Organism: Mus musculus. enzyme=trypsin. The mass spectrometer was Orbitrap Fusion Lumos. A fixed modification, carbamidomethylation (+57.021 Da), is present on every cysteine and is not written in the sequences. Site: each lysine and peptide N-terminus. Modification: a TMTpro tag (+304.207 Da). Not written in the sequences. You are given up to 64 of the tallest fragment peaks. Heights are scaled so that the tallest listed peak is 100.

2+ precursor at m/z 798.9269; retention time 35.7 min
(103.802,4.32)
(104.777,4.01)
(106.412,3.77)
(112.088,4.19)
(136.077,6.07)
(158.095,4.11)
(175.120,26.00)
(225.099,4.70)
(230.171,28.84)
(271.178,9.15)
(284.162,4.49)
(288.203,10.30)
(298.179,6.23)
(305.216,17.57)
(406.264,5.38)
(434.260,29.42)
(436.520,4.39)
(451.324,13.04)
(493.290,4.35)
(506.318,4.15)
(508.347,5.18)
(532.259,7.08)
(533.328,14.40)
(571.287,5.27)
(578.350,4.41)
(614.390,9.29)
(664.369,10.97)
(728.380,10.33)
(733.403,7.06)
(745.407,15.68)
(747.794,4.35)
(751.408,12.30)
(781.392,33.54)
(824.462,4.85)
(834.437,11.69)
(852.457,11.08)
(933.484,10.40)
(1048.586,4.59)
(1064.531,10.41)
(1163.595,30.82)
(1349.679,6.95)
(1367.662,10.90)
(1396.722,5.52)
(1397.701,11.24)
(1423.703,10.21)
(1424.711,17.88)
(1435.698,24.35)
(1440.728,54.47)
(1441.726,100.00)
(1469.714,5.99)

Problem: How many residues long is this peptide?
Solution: It has 11 residues.

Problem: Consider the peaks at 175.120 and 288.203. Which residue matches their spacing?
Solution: That is a gap of 113.083, so it matches leucine or isoleucine (L/I) (residue mass 113.084).

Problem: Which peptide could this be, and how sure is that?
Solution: EVMSTPVTCLR
Est. probability: 0.99

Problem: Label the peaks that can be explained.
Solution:
immonium R-NH3	112.09
y1-NH3	158.10
y1	175.12
y2-NH3	271.18
y2	288.20
internal TPV	298.18
intact tag	305.22
a1	406.26
b1	434.26
y4-NH3	532.26
b2	533.33
b3	664.37
y6-NH3	728.38
y6	745.41
b4	751.41
b5-H2O	834.44
b5	852.46
y8	933.48
b7	1048.59
y9	1064.53
y10	1163.60

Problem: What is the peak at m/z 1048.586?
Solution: m/z 1048.586 is identified as b7, representing the first 7 residues (EVMSTPV), charge 1+.